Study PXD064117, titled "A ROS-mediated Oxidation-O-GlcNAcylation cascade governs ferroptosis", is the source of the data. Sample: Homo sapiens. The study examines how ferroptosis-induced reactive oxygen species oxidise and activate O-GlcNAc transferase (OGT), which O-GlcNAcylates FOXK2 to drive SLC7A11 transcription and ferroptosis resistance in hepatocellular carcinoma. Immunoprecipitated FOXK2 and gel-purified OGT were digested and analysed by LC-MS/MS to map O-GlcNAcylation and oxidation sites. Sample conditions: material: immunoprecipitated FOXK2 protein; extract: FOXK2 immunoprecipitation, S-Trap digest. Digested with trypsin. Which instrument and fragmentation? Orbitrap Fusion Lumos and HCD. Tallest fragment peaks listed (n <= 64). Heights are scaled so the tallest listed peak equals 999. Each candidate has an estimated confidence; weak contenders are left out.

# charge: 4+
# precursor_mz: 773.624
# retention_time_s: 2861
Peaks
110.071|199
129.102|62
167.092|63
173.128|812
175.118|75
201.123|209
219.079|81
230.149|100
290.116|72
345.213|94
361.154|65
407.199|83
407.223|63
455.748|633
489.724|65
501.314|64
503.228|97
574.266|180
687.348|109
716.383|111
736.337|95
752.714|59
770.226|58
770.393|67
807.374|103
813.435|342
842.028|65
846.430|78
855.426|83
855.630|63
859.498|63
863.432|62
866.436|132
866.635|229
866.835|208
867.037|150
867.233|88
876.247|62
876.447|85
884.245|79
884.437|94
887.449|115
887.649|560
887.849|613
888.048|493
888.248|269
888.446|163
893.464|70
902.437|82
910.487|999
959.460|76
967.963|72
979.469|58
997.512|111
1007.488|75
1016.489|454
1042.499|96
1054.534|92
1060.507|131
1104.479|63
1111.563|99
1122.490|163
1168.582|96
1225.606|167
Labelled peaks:
175.118	y1
716.383	y7
813.435	y8
407.223	y8²⁺
910.487	y9
455.748	y9²⁺
997.512	y10
1054.534	y11
1111.563	y12
1168.582	y13
1225.606	y14
967.963	y25²⁺
1016.489	y26²⁺
219.079	b2
290.116	b3
361.154	b4
503.228	b6
574.266	b7
687.348	b8
902.437	b11
959.460	b12
1060.507	b13
893.464	y9-NH3
1007.488	y26-H2O²⁺
1042.499	b13-H2O
173.128	internal LS-CO
201.123	internal LS
Potential peptides:
  M[Oxidation]AAAAAALSGAGTPPAGGGAGGGGAGGGGSPPGGWAVAR - 0.99
Modified residues: oxidation on M1; Elemental formula: C129H203N43O44S; Calculated monoisotopic mass: 3090.4690 Da; Backbone bonds with an ion: 19 of 38; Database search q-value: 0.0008; Protein match: Forkhead box protein K2 (FOXK2, Q01167)